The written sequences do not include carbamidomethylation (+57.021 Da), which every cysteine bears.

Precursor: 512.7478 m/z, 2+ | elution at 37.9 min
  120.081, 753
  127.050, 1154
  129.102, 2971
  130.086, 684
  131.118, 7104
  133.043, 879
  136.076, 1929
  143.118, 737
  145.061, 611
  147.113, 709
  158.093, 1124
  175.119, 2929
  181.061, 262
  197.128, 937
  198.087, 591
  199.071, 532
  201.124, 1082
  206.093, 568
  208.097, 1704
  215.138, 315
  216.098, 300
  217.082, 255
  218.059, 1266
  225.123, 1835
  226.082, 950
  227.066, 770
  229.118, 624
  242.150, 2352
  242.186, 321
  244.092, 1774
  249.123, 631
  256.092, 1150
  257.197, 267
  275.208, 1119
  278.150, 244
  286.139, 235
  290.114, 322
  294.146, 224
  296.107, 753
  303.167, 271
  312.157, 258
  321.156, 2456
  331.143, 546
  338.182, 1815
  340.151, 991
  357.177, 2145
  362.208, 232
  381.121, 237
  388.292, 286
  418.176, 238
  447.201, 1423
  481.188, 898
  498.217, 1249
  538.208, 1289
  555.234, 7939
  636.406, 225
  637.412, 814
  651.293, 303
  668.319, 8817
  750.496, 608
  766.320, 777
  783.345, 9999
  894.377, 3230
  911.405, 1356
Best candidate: LQDIGCYR (confidence 99%)
Modified residues: only the fixed ones | Formula: C43H69N13O14S | Precursor mass error: +0.3 ppm | Bond coverage: 7 of 7 | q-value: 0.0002 | Protein: Small ribosomal subunit protein uS13 (rpsM, Q73PL0) | Protein positions: 80-87 | Protein's organism: Treponema denticola
Assignments:
783.345  y6+
668.319  y5+
555.234  y4+
894.377  y7-NH3+
175.119  y1+
321.156  y2-NH3+
242.150  b2+
357.177  b3+
136.076  Imm-Y
225.123  b2-NH3+
338.182  y2+
244.092  int QD
447.201  y7-H2O++
911.405  y7+
538.208  y4-NH3+
218.059  int GC
498.217  y3+
158.093  y1-NH3+
201.124  int DI-CO
340.151  b3-NH3+
481.188  y3-NH3+
133.043  Imm-C(cam)
766.320  y6-NH3+
229.118  int DI
331.143  int IGC
651.293  y5-NH3+
216.098  int QD-CO
381.121  int GCY
286.139  int DIG

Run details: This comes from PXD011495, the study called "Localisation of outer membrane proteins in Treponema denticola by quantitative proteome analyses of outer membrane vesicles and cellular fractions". Species sampled: Treponema denticola ATCC 35405. Sample details: strain: ATCC 35405. Protease: trypsin. Instrument used: Q Exactive.